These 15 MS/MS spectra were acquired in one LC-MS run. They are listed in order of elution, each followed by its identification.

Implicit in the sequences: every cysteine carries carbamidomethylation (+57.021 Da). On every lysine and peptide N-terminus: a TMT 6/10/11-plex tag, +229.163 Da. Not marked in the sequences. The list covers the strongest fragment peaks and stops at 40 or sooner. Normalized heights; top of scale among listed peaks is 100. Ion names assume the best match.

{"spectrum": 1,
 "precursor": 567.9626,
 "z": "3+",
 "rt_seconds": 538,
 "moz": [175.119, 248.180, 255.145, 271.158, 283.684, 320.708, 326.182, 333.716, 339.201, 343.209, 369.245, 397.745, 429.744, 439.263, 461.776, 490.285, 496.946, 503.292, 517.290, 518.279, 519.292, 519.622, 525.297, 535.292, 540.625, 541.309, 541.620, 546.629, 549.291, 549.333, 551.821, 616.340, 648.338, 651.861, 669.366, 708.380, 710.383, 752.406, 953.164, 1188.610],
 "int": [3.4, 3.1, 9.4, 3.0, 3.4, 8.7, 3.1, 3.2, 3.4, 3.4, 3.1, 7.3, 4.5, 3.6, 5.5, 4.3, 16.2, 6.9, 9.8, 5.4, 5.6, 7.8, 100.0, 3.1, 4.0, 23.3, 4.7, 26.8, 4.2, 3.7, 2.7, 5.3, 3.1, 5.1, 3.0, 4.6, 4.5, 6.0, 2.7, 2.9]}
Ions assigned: y1 (175.119), y3 (343.209), y5 (541.309), y5 2+ (271.158), y6 (669.366), y2-NH3 (255.145), y3-NH3 (326.182), y7-CH4SO (752.406), precursor-CH4SO 3+ (546.629)
Top candidate: RPM[Oxidation]QQM[Oxidation]QPTAPR
Match confidence: probable, 90%
Mods: oxidation on M3 and oxidation on M6; Calculated monoisotopic mass: 1700.8653 Da; Precursor error: +0.4 ppm; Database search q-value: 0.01; Order not shown by the fragments: R1-M6, P8-T9, A10-P11

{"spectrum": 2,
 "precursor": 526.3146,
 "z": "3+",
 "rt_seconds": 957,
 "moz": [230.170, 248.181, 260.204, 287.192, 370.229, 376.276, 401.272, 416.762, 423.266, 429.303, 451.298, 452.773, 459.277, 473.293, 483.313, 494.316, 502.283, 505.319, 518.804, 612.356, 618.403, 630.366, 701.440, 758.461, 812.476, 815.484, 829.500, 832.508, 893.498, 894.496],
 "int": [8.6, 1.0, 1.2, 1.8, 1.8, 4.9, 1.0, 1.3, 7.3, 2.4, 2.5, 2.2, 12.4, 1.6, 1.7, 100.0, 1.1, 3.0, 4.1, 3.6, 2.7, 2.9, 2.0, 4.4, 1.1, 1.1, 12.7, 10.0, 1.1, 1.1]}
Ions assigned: y1 (376.276), b6 (758.461), b7 (829.500), intact tag (230.170)
Top candidate: SISGALASDLGK
Match confidence: probable, 90%
Mods: only the fixed ones; Calculated monoisotopic mass: 1575.9238 Da; Precursor error: -1.1 ppm; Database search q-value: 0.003; Source protein: Aldehyde dehydrogenase, dimeric NADP-preferring (Aldh3a1, P11883); Species: Rattus norvegicus; Order not shown by the fragments: S1-L6, S8-G11

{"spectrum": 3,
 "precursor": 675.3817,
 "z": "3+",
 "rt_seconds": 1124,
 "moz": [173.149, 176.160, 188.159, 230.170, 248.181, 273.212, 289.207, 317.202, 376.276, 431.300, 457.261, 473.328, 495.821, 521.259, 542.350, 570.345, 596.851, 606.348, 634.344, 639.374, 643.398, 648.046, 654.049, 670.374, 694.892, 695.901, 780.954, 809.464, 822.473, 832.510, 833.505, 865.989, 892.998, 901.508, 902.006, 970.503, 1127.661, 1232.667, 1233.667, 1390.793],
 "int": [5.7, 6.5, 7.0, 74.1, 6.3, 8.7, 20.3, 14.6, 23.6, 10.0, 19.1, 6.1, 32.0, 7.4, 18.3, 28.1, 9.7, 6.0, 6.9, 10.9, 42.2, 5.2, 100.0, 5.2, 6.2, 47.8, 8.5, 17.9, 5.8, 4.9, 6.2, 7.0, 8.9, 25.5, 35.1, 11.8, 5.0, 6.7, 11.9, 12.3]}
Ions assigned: y1 (376.276), y3 2+ (431.300), y4 2+ (495.821), y6 2+ (596.851), y8 (1390.793), y8 2+ (695.901), y10 2+ (780.954), b1 (317.202), b3 (521.259), b4 (634.344), b3-CH4SO (457.261), b4-CH4SO (570.345), b8-CH4SO (970.503), a1 (289.207), a4 (606.348), precursor-CH4SO 3+ (654.049), intact tag (230.170)
Top candidate: SM[Oxidation]GLPTSDEQKK
Match confidence: secure, 99%
Mods: oxidation on M2; Calculated monoisotopic mass: 2023.1228 Da; Precursor error: +0.2 ppm; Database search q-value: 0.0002; Source protein: Nuclear migration protein nudC (Nudc, Q63525); Species: Rattus norvegicus; Order not shown by the fragments: P5-T6, S7-D8, Q10-K11

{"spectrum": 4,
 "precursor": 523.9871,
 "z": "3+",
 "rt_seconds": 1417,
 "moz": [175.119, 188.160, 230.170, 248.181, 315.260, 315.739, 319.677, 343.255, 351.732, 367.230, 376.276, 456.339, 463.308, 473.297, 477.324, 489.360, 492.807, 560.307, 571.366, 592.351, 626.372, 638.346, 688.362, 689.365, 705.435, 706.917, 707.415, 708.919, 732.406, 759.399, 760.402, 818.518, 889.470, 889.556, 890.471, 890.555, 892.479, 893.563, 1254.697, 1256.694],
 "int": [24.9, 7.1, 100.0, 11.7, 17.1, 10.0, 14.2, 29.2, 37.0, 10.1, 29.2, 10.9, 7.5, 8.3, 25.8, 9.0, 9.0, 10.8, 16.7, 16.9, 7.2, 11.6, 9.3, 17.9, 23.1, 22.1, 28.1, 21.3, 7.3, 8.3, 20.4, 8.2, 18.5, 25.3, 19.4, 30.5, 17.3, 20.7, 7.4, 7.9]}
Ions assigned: y1 (376.276), y3 (626.372), b2 2+ (351.732), intact tag (230.170)
Top candidate: KDIESYK
Match confidence: probable, 85%
Also possible: other, outside chance, 15%
Mods: only the fixed ones; Calculated monoisotopic mass: 1568.9382 Da; Precursor error: +0.8 ppm; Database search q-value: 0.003; Source protein: Golgi SNAP receptor complex member 1 (Gosr1, Q62931); Species: Rattus norvegicus; Order not shown by the fragments: K1-D2, I3-E4, S5-Y6

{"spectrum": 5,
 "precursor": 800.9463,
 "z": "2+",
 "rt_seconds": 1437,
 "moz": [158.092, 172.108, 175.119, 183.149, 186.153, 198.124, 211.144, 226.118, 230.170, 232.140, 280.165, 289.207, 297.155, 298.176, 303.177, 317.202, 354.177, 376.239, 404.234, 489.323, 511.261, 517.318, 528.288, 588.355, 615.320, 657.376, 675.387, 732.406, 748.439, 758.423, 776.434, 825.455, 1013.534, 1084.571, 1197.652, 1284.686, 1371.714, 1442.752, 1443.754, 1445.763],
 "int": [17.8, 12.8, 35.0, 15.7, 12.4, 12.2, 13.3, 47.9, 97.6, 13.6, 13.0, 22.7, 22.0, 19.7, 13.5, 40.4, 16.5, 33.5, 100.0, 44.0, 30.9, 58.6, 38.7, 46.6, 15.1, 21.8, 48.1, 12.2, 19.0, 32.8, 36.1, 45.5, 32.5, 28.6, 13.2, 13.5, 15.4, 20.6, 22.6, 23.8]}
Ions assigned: y1 (175.119), y2 (232.140), y3 (303.177), y5 (528.288), y6 (615.320), y8 (825.455), y10 (1013.534), y11 (1084.571), y12 (1197.652), y13 (1284.686), b1 (317.202), b2 (404.234), b3 (517.318), b4 (588.355), b5 (675.387), b6 (776.434), y1-NH3 (158.092), y5-NH3 (511.261), b5-H2O (657.376), b6-H2O (758.423), a1 (289.207), a2 (376.239), a3 (489.323), a6 (748.439), internal PL-CO (183.149), internal PQ-CO (198.124), internal PL (211.144), internal PQ (226.118), internal PLS-H2O (280.165), internal PQA (297.155), internal PLS (298.176), internal PQAG (354.177), intact tag (230.170)
Top candidate: SSIASTPLSPQAGR
Match confidence: secure, 99%
Mods: only the fixed ones; Calculated monoisotopic mass: 1599.8783 Da; Precursor error: -0.2 ppm; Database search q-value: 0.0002; Source protein: Enhancer trap locus 4 (Etl4, A0A8I6GEH8); Species: Rattus norvegicus; Order not shown by the fragments: P7-L8, P10-Q11

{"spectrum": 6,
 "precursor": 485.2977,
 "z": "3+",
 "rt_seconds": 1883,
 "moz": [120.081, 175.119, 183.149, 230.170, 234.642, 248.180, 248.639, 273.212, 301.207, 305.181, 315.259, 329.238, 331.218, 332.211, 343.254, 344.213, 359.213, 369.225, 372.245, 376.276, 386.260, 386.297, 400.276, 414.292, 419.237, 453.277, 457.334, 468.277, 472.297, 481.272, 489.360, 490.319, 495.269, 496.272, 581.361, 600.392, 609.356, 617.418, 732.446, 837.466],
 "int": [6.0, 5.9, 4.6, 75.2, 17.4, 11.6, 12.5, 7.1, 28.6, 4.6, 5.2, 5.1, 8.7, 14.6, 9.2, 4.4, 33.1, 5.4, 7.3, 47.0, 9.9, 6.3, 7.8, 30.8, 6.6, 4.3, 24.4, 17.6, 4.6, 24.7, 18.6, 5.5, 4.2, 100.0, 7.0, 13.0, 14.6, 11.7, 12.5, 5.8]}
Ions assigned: y1 (376.276), y2 (489.360), y3 (617.418), y4 (732.446), b1 (359.213), b2 (496.272), b2 2+ (248.639), b3 (609.356), b3 2+ (305.181), b5 (837.466), b5 2+ (419.237), y3-NH3 (600.392), a1 (331.218), a2 (468.277), a3 (581.361), intact tag (230.170)
Top candidate: EHILDQLK
Match confidence: secure, 99%
Mods: only the fixed ones; Calculated monoisotopic mass: 1452.8706 Da; Precursor error: +0.5 ppm; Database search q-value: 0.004; Source protein: Vacuolar protein sorting 13 homolog C (Vps13c, A0A8I5ZMR7); Species: Rattus norvegicus; Order not shown by the fragments: none

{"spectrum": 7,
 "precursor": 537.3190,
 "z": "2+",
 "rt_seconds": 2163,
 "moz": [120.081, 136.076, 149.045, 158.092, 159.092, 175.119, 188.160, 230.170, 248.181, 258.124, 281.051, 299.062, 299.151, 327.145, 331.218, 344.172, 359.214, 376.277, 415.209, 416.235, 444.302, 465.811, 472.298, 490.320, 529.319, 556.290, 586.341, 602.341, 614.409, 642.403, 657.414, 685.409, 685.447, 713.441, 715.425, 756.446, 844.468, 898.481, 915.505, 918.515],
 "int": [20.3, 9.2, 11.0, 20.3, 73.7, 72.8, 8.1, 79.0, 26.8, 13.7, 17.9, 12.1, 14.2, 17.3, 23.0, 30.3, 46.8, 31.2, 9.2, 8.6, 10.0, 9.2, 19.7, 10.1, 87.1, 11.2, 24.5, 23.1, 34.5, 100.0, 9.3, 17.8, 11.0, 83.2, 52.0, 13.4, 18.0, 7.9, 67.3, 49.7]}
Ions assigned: y1 (175.119), y5 (602.341), y6 (715.425), b1 (359.214), b2 (472.298), b3 (529.319), b4 (642.403), b5 (713.441), y1-NH3 (158.092), y2-NH3 (344.172), y3-NH3 (415.209), a1 (331.218), a2 (444.302), a4 (614.409), a5 (685.447), internal AW (258.124), immonium W (159.092), intact tag (230.170)
Top candidate: EIGLAWR
Match confidence: secure, 99%
Mods: only the fixed ones; Calculated monoisotopic mass: 1072.6232 Da; Precursor error: +0.2 ppm; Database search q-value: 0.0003; Order not shown by the fragments: none

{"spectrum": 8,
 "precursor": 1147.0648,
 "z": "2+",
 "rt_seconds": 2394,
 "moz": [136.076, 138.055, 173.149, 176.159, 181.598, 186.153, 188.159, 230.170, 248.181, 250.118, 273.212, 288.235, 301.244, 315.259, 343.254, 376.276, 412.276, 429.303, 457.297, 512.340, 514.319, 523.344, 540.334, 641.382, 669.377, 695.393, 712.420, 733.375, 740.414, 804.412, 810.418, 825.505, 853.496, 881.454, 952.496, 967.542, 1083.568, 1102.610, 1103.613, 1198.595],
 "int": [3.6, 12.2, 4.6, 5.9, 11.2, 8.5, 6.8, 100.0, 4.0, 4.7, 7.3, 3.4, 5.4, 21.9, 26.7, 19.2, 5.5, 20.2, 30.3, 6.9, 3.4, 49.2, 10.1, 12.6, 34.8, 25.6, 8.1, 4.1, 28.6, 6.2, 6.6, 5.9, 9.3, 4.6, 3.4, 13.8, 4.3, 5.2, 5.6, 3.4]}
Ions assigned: y1 (376.276), y2 (523.344), y4 (695.393), y5 (810.418), y6 (881.454), y7 (952.496), b1 (343.254), b2 (457.297), b4 (733.375), b5 (804.412), y9-CH4SO (1198.595), b3-CH4SO (540.334), b4-CH4SO (669.377), b5-CH4SO (740.414), b6-CH4SO (853.496), b7-CH4SO (967.542), a1 (315.259), a2 (429.303), immonium Y (136.076), intact tag (230.170)
Top candidate: LNM[Oxidation]EAINYM[Oxidation]AADGDFK
Match confidence: secure, 99%
Mods: oxidation on M3 and oxidation on M9; Calculated monoisotopic mass: 2292.1172 Da; Precursor error: -0.9 ppm; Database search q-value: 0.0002; Source protein: Galectin-1 (Lgals1, P11762); Species: Rattus norvegicus; Order not shown by the fragments: M3-E4, I6-M9, G13-D14

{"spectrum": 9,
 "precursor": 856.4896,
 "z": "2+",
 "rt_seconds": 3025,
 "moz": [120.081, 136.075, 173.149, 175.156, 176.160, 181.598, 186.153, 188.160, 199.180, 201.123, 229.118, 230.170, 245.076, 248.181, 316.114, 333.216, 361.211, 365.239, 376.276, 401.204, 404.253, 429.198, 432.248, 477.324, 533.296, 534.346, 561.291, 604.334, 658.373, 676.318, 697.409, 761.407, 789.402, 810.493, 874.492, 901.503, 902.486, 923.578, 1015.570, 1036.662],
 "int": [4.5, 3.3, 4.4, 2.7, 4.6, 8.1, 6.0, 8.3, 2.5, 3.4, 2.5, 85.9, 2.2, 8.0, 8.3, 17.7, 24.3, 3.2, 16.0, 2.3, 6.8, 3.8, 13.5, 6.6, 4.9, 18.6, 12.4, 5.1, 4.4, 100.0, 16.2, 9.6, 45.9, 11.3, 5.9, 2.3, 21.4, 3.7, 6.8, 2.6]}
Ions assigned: y1 (376.276), y2 (477.324), y3 (534.346), y4 (697.409), y5 (810.493), y6 (923.578), y7 (1036.662), b1 (361.211), b2 (432.248), b3 (561.291), b4 (676.318), b5 (789.402), b6 (902.486), b7 (1015.570), a1 (333.216), a2 (404.253), a3 (533.296), a5 (761.407), a6 (874.492), internal DL-CO (201.123), internal DL (229.118), internal ED (245.076), internal AED (316.114), internal AEDL (429.198), immonium Y (136.075), intact tag (230.170)
Top candidate: MAEDLILYGTK
Match confidence: secure, 99%
Mods: only the fixed ones; Calculated monoisotopic mass: 1710.9632 Da; Precursor error: +0.9 ppm; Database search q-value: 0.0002; Source protein: Argininosuccinate lyase (Asl, P20673); Species: Rattus norvegicus; Order not shown by the fragments: none

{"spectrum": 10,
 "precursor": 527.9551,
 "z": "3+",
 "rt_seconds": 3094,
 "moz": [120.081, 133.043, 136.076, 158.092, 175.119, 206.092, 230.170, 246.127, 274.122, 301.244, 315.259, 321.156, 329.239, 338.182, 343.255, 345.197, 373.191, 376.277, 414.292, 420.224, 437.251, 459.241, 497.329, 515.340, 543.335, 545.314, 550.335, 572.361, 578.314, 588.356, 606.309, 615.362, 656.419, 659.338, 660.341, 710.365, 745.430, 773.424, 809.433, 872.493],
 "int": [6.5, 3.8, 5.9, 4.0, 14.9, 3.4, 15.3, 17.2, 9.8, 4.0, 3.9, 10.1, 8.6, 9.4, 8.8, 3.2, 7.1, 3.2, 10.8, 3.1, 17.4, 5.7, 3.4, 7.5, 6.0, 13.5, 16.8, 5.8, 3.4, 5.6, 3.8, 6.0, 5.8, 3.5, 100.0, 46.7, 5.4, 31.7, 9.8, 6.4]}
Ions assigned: y1 (175.119), y2 (338.182), y3 (437.251), y4 (550.335), y5 (710.365), y6 (809.433), b1 (329.239), b3 (545.314), b4 (660.341), b5 (773.424), b6 (872.493), y1-NH3 (158.092), y2-NH3 (321.156), y3-NH3 (420.224), a1 (301.244), a5 (745.430), internal CL-CO (246.127), internal CL (274.122), internal LVC (373.191), immonium C(cam) (133.043), immonium Y (136.076), intact tag (230.170)
Top candidate: VTDDLVCLVYR
Match confidence: secure, 99%
Mods: only the fixed ones; Calculated monoisotopic mass: 1580.8435 Da; Precursor error: -0.0 ppm; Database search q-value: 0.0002; Source protein: Signal recognition particle 9 kDa protein (Srp9, A6JGK9); Species: Rattus norvegicus; Order not shown by the fragments: T2-D3

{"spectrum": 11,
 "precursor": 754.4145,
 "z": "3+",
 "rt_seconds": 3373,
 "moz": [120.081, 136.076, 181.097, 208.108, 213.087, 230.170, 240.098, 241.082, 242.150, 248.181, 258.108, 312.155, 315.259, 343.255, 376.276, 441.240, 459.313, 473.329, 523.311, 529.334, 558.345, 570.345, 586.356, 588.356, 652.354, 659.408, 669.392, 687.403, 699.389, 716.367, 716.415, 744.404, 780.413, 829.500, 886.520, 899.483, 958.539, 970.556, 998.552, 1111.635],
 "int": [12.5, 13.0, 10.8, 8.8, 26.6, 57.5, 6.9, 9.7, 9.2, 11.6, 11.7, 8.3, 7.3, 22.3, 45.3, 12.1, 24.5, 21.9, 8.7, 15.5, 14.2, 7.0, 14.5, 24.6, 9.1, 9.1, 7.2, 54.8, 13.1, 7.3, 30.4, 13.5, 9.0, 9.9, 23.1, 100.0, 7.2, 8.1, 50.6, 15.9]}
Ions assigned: y1 (376.276), y2 (523.311), y3 (652.354), y4 (780.413), b1 (343.255), b2 (529.334), b3 (586.356), b4 (687.403), b6 (899.483), b7 (998.552), b8 (1111.635), y2-CH4SO (459.313), y3-CH4SO (588.356), y4-CH4SO (716.415), y5-CH4SO (829.500), y6-CH4SO (958.539), b4-H2O (669.392), a1 (315.259), a4 (659.408), a7 (970.556), internal PD (213.087), internal QE-H2O (240.098), internal IQ (242.150), internal QE (258.108), internal PDV (312.155), intact tag (230.170)
Top candidate: LWGTPDVIQEIQEM[Oxidation]K
Match confidence: secure, 99%
Mods: oxidation on M14; Calculated monoisotopic mass: 2260.2179 Da; Precursor error: +1.7 ppm; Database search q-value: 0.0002; Source protein: Solute carrier family 2, facilitated glucose transporter member 3 (Slc2a3, Q07647); Species: Rattus norvegicus; Order not shown by the fragments: P5-D6, Q9-I11

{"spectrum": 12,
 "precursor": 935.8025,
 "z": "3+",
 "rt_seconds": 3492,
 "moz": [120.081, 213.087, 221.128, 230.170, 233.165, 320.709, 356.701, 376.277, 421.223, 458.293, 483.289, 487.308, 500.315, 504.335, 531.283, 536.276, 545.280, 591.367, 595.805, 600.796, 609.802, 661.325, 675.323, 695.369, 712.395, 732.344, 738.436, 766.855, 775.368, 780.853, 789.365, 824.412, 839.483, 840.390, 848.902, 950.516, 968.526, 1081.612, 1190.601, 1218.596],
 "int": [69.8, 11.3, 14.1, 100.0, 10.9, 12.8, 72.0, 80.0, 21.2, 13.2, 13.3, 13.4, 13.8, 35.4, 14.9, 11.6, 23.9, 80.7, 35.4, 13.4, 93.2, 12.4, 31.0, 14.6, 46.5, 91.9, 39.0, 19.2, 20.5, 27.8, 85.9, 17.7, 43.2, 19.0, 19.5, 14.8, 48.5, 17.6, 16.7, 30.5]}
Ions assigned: y1 (376.277), y2 (504.335), y3 (591.367), y4 (738.436), y5 (839.483), y6 (968.526), y7 (1081.612), b2 (500.315), b4 (712.395), b4 2+ (356.701), b5 2+ (421.223), b7 2+ (545.280), b8 (1218.596), b8 2+ (609.802), b9 2+ (675.323), b10 2+ (732.344), b11 2+ (789.365), y2-NH3 (487.308), y6-H2O (950.516), b2-NH3 (483.289), b4-NH3 (695.369), b5-NH3 (824.412), b7-H2O 2+ (536.276), b8-H2O 2+ (600.796), b11-NH3 2+ (780.853), a8 (1190.601), internal PD (213.087), immonium F (120.081), intact tag (230.170)
Top candidate: NRPDEFTEMNNFIETFSQK
Match confidence: secure, 99%
Mods: only the fixed ones; Calculated monoisotopic mass: 2804.3845 Da; Precursor error: +0.4 ppm; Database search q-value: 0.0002; Source protein: Sorting nexin 7 (Snx7, F7EXP7); Species: Rattus norvegicus; Order not shown by the fragments: N1-R2, P3-D4, F6-T7

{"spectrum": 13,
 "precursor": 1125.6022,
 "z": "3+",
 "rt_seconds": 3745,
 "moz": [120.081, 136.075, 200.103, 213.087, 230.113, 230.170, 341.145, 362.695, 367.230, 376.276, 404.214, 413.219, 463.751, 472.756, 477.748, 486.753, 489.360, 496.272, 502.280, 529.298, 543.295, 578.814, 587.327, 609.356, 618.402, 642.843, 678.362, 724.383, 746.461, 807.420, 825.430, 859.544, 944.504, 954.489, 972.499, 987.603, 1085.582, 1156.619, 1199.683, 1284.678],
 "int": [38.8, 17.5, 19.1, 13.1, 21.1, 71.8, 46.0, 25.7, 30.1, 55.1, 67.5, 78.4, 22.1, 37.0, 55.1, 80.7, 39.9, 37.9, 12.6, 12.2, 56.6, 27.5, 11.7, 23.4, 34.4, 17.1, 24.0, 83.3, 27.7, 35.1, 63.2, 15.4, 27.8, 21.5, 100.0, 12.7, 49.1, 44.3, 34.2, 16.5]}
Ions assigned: y1 (376.276), y2 (489.360), y3 (618.402), y4 (746.461), y5 (859.544), y6 (987.603), y8 (1199.683), b1 (367.230), b2 (496.272), b3 (609.356), b4 (724.383), b4 2+ (362.695), b5 (825.430), b5 2+ (413.219), b6 (972.499), b6 2+ (486.753), b7 (1085.582), b7 2+ (543.295), b8 (1156.619), b8 2+ (578.814), b9 (1284.678), b9 2+ (642.843), b10 2+ (678.362), b5-H2O (807.420), b5-H2O 2+ (404.214), b6-H2O (954.489), b6-H2O 2+ (477.748), a6 (944.504), internal AQ (200.103), internal PD (213.087), internal TQ (230.113), internal PDQ (341.145), immonium F (120.081), immonium Y (136.075), intact tag (230.170)
Top candidate: HELDTFLAQAVSTQLYEPDQLQELK
Match confidence: secure, 99%
Mods: only the fixed ones; Calculated monoisotopic mass: 3373.7811 Da; Precursor error: +1.1 ppm; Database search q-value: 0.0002; Order not shown by the fragments: V11-E17, P18-D19

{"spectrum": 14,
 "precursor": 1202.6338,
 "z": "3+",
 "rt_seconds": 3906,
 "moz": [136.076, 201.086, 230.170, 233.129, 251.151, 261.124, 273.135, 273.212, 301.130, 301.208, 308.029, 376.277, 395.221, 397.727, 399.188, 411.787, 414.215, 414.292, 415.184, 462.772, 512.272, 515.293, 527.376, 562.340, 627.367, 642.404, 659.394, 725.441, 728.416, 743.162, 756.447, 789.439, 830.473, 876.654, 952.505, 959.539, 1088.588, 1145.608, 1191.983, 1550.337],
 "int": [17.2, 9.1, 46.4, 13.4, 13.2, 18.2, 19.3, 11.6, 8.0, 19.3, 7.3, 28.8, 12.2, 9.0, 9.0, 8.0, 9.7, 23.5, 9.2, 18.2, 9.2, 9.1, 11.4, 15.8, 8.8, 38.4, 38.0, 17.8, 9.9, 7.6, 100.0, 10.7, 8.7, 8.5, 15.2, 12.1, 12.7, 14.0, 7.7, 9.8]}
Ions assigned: y1 (376.277), y3 (562.340), y4 (659.394), y5 (756.447), b1 (301.208), b2 (414.292), b3 (527.376), b4 (642.404), b5 (789.439), b6 (952.505), b5-CH4SO (725.441), b7-CH4SO (959.539), b8-CH4SO (1088.588), b9-CH4SO (1145.608), a1 (273.212), internal AE (201.086), internal YP-CO (233.129), internal LH (251.151), internal YP (261.124), internal HY-CO (273.135), internal HY (301.130), internal LHY (414.215), internal ADLD (415.184), immonium Y (136.076), intact tag (230.170)
Top candidate: ALIDM[Oxidation]YAEGVADLDEIVLHYPYIPPGEK
Match confidence: probable, 90%
Mods: oxidation on M5; Calculated monoisotopic mass: 3604.8781 Da; Precursor error: +0.4 ppm; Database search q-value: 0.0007; Source protein: Glutathione S-transferase alpha-3 (Gsta3, P04904); Species: Rattus norvegicus; Order not shown by the fragments: A7-I23, G26-E27

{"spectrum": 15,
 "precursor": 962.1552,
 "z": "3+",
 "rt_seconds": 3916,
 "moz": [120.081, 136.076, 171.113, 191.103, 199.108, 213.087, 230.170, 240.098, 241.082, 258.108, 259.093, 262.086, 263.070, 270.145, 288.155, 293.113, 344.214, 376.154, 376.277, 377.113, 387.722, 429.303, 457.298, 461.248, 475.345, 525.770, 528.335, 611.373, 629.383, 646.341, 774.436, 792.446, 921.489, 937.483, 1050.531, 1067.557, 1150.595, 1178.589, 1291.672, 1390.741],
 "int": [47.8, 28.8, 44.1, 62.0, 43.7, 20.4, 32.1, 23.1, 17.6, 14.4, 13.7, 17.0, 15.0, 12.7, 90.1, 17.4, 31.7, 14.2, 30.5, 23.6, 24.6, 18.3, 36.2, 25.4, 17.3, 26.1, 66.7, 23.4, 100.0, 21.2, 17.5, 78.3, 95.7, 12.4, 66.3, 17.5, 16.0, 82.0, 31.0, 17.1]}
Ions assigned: y2 (191.103), y3 (288.155), b1 (344.214), b2 (457.298), b3 (528.335), b4 (629.383), b5 (792.446), b6 (921.489), b7 (1050.531), b8 (1178.589), b9 (1291.672), b10 (1390.741), y3-H2O (270.145), b4-H2O (611.373), b5-H2O (774.436), a2 (429.303), a8 (1150.595), internal VA (171.113), internal PT (199.108), internal EQ-H2O (240.098), internal EE-H2O (241.082), internal EQ (258.108), internal EE (259.093), internal NM[Oxidation] (262.086), internal M[Oxidation]D (263.070), internal YE (293.113), internal M[Oxidation]DI (376.154), internal NM[Oxidation]D (377.113), immonium F (120.081), immonium Y (136.076), intact tag (230.170)
Top candidate: NIATYEEQLVALFGTNM[Oxidation]DIVEPTA
Match confidence: secure, 99%
Mods: oxidation on M17; Calculated monoisotopic mass: 2883.4415 Da; Precursor error: +0.8 ppm; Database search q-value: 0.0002; Source protein: cAMP-dependent protein kinase type II-beta regulatory subunit (Prkar2b, P12369); Species: Rattus norvegicus; Order not shown by the fragments: A11-E21, T23-A24

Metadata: Taxonomy: Rattus norvegicus. Sample conditions: material: whole brain. Protein digestion was performed with trypsin. Mass spectrometer Orbitrap Fusion, fragmentation HCD.